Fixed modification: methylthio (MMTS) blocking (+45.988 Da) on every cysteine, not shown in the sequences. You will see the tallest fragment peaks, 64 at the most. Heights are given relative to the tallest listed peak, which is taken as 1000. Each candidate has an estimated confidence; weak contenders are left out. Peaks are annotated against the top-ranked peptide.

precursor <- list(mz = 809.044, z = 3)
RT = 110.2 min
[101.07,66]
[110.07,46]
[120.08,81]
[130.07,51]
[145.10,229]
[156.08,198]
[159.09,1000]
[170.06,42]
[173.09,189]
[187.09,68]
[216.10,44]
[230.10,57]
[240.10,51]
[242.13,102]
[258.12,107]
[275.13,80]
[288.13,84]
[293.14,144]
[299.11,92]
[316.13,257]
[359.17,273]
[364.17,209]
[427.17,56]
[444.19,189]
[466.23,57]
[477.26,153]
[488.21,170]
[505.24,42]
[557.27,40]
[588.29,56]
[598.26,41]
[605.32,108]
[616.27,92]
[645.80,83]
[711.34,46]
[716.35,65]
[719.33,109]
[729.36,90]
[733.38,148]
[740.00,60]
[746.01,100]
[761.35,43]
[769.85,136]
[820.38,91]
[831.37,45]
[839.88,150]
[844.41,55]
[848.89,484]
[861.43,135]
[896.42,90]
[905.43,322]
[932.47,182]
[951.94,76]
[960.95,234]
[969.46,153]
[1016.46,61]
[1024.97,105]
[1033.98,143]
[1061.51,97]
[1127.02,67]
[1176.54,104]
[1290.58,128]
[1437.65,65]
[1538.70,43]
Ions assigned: y1 +H = 156.08 | y2 +H = 293.14 | y3 +A = 364.17 | y4 +L = 477.26 | y5 +Q = 605.32 | y6 +Q = 733.38 | y7 +Q = 861.43 | y8 +A = 932.47 | y9 +E = 1061.51 | y10 +D = 1176.54 | y11 +N = 1290.58 | y11^2 = 645.80 | y12 +F = 1437.65 | y12^2 = 719.33 | y13 +T = 1538.70 | y13^2 = 769.85 | y14^2 +T = 820.38 | y15^2 +G = 848.89 | y16^2 +L = 905.43 | y17^2 +Q = 969.46 | y18^2 +E = 1033.98 | y19^2 +W = 1127.02 | b2 +TA = 173.09 | b3 +W = 359.17 | b4 +E = 488.21 | b5 +Q = 616.27 | b6 +L = 729.36 | y2-H2O = 275.13 | y5-NH3 = 588.29 | y6-NH3 = 716.35 | y7-NH3 = 844.41 | y13-NH3^2 = 761.35 | y15-H2O^2 = 839.88 | y16-H2O^2 = 896.42 | y17-NH3^2 = 960.95 | y18-H2O^2 = 1024.97 | b5-H2O = 598.26 | b6-H2O = 711.34 | a2 = 145.10 | int. WE-CO = 288.13 | int. WE = 316.13 | int. WEQ = 444.19 | int. WEQL = 557.27 | imm. Q = 101.07 | imm. H = 110.07 | imm. F = 120.08 | imm. W = 159.09
Plausible peptides:
* TAWEQLGTTFNDEAQQQLAHH [near certain, 99%]
Calculated mass: 2424.1095 Da
Matched intensity: 86%
Bonds covered: 19 of 20
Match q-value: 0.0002
From protein: GLOBIN domain-containing protein (HPBE_LOCUS8958, A0A183FNA3)
Residues: 151-171
Cleavage: one end was not made by the enzyme

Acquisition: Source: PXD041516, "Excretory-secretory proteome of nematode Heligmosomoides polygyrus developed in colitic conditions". The sample material stems from Heligmosomoides polygyrus bakeri. L4 larvae collected 6 days post infection, cultured in vitro by sex; excretory-secretory proteins trypsin digested; LC-MS/MS on LTQ Orbitrap Elite (HCD); Mascot search against NCBInr Nematoda. Sample details: material: excretory-secretory products; time: L4 stage (6 days post infection). The digesting enzyme was trypsin. Run on LTQ Orbitrap Elite.